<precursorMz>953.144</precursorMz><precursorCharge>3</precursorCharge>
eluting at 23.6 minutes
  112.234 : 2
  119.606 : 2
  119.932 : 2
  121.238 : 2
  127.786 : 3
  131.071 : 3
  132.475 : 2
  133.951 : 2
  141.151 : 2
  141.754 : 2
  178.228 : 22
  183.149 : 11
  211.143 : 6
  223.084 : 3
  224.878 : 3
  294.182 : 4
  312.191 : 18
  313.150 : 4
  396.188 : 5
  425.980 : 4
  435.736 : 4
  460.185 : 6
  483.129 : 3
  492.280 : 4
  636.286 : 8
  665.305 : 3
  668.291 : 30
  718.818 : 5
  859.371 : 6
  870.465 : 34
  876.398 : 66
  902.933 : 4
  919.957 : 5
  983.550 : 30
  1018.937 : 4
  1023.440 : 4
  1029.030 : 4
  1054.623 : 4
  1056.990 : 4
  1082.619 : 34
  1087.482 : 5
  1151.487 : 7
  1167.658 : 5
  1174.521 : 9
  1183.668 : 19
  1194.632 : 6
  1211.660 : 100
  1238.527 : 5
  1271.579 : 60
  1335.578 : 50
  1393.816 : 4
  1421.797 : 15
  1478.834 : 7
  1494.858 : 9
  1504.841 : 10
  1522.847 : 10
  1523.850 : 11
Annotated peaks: 665.31: y5; 876.40: y7 +PN; 1023.44: y8 +M[Oxidation]; 1151.49: y10 +GA; 1238.53: y11 +S; 1335.58: y12 +P; 668.29: y12^2+; 718.82: y13^2+ +T; 870.47: b7; 435.74: b7^2+; 983.55: b8 +L; 492.28: b8^2+; 1082.62: b9 +V; 1211.66: b10 +E; 1421.80: b12 +PL; 1522.85: b13 +T; 859.37: y7-17; 1174.52: y11-64; 1271.58: y12-64; 1194.63: b10-17; 1504.84: b13-18; 1054.62: a9; 1183.67: a10; 1494.86: a13; 183.15: internal PL-28; 211.14: internal PL; 294.18: internal PLT-18; 312.19: internal PLT; 313.15: internal PSGA; 460.19: internal PSGAM[Oxidation]; 1523.85: b13 isotope
Match: RLLQETELVEPLTPSGAM[Oxidation]PNQAQM[Dioxidation]R
Confidence in the match: 0.35
Neutral mass: 2856.410 Da

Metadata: Sample species: Homo sapiens. Proteins were subjected to digestion with trypsin. Acquired on Orbitrap Fusion with HCD.